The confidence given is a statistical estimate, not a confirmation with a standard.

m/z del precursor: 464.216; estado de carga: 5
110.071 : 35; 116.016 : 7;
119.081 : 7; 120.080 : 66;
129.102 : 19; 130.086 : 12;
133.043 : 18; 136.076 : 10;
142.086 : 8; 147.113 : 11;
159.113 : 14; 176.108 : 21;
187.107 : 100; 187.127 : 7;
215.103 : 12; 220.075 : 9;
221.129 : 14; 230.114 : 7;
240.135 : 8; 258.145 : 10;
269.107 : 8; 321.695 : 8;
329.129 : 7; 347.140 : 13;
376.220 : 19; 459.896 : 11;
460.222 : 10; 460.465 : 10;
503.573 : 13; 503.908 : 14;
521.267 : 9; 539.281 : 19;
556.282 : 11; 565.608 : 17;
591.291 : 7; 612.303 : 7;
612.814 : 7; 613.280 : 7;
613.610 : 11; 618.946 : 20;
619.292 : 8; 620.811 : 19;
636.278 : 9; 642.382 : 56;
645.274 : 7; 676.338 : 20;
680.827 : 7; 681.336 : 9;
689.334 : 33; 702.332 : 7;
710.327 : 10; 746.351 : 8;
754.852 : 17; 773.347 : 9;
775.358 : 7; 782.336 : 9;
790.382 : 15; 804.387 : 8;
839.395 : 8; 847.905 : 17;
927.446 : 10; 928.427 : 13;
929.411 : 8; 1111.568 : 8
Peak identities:
147.11	y1+
376.22	y3+
539.28	y4+
676.34	y5+
790.38	y6+
927.45	y7+
1111.57	y9+
556.28	y9++
620.81	y10++
689.33	y11++
459.90	y11+++
754.85	y12++
503.57	y12+++
804.39	y13++
847.91	y14++
565.61	y14+++
618.95	y15+++
215.10	b2+
129.10	y1-H2O+
130.09	y1-NH3+
258.15	y2-NH3+
521.27	y4-H2O+
773.35	y6-NH3+
612.30	y10-NH3++
680.83	y11-NH3++
746.35	y12-NH3++
839.40	y14-NH3++
187.11	a2+
230.11	int(TQ)
269.11	int(MH)
329.13	int(C[+57.0215]SV-H2O)
347.14	int(C[+57.0215]SV)
110.07	immonium H
120.08	immonium F
133.04	immonium C(cam)
136.08	immonium Y
503.91	y12+++ 13C
Peptide candidates:
#1 DVFTC[+57.0215]SVMHEALHNHYTQK (99%)
Modifications: carbamidomethylation on C5
Chemical formula: C100H149N29O31S2
Monoisotopic mass: 2316.0416 Da
Explained intensity: 69%
Bonds covered: 14 of 18
Precursor neutral mass: 2316.044 Da
Order not fixed by the main ion series: D1-V2, F3-T4, A11-L12, T17-Q18

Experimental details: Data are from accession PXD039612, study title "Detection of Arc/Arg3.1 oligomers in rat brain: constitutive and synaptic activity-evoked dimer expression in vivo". Origin (species): Rattus norvegicus. The digesting enzyme was trypsin. Spectra from Orbitrap Exploris 480, fragmentation method HCD.